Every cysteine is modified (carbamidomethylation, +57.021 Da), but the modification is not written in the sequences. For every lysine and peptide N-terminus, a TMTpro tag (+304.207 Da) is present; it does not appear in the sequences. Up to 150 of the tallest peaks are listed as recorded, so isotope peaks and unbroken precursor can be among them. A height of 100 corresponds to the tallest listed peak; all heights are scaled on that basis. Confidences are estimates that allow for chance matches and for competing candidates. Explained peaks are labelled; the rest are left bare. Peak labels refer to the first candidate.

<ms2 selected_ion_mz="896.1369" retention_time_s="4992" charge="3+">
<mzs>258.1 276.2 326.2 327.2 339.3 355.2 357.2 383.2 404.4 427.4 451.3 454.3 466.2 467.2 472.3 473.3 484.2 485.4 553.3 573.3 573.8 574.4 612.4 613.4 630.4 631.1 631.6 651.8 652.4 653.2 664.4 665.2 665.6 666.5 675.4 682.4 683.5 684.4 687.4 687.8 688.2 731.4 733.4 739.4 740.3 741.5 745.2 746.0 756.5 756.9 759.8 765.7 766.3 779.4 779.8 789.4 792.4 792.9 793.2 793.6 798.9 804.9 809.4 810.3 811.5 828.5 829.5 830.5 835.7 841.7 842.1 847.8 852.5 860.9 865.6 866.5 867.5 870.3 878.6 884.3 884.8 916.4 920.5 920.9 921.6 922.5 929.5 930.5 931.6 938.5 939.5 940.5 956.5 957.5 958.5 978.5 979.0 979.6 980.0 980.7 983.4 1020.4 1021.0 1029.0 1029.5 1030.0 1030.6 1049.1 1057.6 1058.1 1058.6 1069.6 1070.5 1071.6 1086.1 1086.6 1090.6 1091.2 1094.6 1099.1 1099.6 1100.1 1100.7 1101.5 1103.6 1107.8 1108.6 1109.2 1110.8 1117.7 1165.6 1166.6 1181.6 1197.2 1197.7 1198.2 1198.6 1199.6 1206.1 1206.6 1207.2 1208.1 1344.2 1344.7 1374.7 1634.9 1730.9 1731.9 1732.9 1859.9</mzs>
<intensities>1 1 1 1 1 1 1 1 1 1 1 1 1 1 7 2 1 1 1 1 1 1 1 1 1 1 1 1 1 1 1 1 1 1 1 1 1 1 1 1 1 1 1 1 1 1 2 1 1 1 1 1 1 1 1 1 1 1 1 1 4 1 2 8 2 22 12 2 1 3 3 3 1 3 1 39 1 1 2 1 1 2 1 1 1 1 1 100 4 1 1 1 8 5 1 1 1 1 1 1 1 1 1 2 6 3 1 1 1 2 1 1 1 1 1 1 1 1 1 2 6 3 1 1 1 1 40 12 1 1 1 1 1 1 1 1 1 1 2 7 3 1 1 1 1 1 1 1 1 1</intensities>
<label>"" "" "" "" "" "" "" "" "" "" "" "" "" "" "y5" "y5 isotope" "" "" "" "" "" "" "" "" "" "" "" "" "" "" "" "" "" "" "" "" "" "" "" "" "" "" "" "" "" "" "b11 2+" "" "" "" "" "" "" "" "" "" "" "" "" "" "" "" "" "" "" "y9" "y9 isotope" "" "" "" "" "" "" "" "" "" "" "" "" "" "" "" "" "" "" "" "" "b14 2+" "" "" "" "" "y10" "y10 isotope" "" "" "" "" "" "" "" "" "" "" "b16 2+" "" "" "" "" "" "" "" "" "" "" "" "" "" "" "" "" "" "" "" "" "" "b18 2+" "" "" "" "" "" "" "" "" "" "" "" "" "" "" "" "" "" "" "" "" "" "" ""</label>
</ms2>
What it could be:
1. VVYLVTGEHADEIQPTGTPVEGA: fairly confident
Mods: only the fixed ones
Chemical formula: C113[13C]7H189N27[15N]2O40
Theoretical neutral mass: 2685.3822 Da
Precursor error: +2.5 ppm
Bond coverage: 5 of 22
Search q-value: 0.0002
Protein's organism: Streptomyces formicae

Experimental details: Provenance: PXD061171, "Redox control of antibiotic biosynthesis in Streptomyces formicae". The sample comes from Streptomyces formicae. Sample details: material: whole-cell biomass; medium: SFM agar; time: 5 days growth. The protease used was trypsin. Peptides were fragmented with CID and the spectra were recorded on Orbitrap Eclipse. Fragments were measured at unit resolution, so match them within 0.5 m/z.